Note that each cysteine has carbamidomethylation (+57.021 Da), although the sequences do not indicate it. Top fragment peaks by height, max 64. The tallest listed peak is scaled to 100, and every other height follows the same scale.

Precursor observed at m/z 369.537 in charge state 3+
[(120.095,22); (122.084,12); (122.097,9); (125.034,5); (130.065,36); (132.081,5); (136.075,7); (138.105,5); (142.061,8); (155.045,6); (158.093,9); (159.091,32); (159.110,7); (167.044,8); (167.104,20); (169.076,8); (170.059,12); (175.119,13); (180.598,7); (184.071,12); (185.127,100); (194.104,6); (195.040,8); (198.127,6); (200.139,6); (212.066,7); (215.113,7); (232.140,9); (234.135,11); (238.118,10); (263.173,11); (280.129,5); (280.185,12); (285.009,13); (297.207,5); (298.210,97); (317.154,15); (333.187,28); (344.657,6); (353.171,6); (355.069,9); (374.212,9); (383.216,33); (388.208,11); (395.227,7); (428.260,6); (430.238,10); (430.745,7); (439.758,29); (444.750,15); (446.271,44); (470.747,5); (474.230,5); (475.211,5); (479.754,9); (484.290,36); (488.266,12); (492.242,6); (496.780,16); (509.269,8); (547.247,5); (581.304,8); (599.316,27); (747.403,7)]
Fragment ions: y1 = 185.127 | y2 = 298.210 | y3 = 484.290 | y4 = 599.316 | y5^2+ = 383.216 | y6^2+ = 439.758 | y7^2+ = 496.780 | y3-NH3^2+ = 234.135 | y4-H2O = 581.304 | y5-H2O^2+ = 374.212 | y7-NH3^2+ = 488.266 | b2-NH3 = 212.066 | internal LR(+10)D = 395.227 | internal NLR(+10)D = 509.269 | immonium W = 159.091
Peptide candidates:
#1 NNLR(+10)DWLR(+10) (99%)
PTMs: a heavy SILAC label on R4 and a heavy SILAC label on R8
Bonds covered: 7 of 7
Neutral mass: 1105.589 Da
Residues whose order the peaks leave open: none

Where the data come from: This sample is of Homo sapiens origin. Experimental condition: strain: HEK293T; material: nuclear extract pull-down; extract: mononucleosome pull-down, in-gel digest; bait: H2AK119ub1 mononucleosome and unmodified H2A mononucleosome mixed. Digestion was done with trypsin. Instrument: Q Exactive, HCD.